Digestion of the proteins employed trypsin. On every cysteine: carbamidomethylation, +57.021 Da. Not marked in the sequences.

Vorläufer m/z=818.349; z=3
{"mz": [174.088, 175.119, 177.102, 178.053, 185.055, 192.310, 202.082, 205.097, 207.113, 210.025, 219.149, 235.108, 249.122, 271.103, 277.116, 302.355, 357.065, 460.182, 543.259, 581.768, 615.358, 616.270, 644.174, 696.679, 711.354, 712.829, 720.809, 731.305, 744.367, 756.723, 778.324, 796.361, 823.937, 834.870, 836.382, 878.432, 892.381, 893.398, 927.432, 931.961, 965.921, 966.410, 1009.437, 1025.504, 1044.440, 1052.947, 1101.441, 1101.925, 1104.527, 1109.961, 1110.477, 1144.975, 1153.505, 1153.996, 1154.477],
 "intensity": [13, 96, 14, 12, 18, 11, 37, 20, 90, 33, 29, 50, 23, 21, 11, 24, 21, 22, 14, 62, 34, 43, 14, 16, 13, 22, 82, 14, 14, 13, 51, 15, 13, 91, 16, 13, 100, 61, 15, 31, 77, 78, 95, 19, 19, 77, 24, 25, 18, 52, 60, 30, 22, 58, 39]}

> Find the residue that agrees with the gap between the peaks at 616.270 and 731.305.
A gap of 115.035 fits aspartate (D), residue mass 115.027.

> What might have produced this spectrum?
FSNSSFDLDYDFQRDYYDR 0.99

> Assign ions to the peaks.
892.381 y13²⁺, 175.119 y1, 1009.437 y15²⁺, 834.870 y12²⁺, 207.113 a2, 720.809 y10²⁺, 965.921 y14²⁺, 1052.947 y16²⁺, 581.768 y8²⁺, 1109.961 y17²⁺, 778.324 y11²⁺, 235.108 b2, 616.270 y4, 202.082 SN internal, 1144.975 y18-NH3²⁺, 1101.441 y17-NH3²⁺, 1153.505 y18²⁺, 1044.440 y16-NH3²⁺, 731.305 y5, 174.088 SN-CO internal

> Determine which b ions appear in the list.
b2.